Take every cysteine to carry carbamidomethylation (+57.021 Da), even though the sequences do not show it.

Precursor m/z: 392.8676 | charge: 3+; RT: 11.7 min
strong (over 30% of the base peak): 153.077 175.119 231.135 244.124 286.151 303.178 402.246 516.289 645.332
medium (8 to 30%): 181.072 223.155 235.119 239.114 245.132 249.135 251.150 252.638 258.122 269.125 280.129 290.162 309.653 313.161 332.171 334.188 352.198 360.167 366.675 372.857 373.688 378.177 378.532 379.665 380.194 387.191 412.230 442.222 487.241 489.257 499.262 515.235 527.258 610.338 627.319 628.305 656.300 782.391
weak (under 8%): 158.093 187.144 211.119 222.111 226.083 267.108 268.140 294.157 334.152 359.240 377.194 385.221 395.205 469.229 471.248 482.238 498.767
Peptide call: [Carbamyl]-HLTHENVQR
Estimated probability: 99%
Modified residues: carbamylation on the N-terminus | Monoisotopic mass: 1175.5796 Da | Error: +1.2 ppm | Matched intensity: 52% | Protein match: Splicing factor 3A subunit 3 (SF3A3, Q12874) | Residues: 339-347
Explained peaks: 175.119 y1, 303.178 y2, 402.246 y3, 516.289 y4, 645.332 y5, 782.391 y6, 442.222 y7²⁺, 498.767 y8²⁺, 181.072 b1, 294.157 b2, 395.205 b3, 158.093 y1-NH3, 286.151 y2-NH3, 385.221 y3-NH3, 499.262 y4-NH3, 627.319 y5-H2O, 628.305 y5-NH3, 377.194 b3-H2O, 379.665 b6-NH3²⁺, 153.077 a1, 387.191 prec-NH3³⁺, 211.119 internal TH-CO, 239.114 internal TH, 267.108 internal HE, 334.188 internal LTH-H2O, 352.198 internal LTH

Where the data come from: Source organism: Homo sapiens. The peptides come from proteins digested with trypsin. Fragmentation | HCD.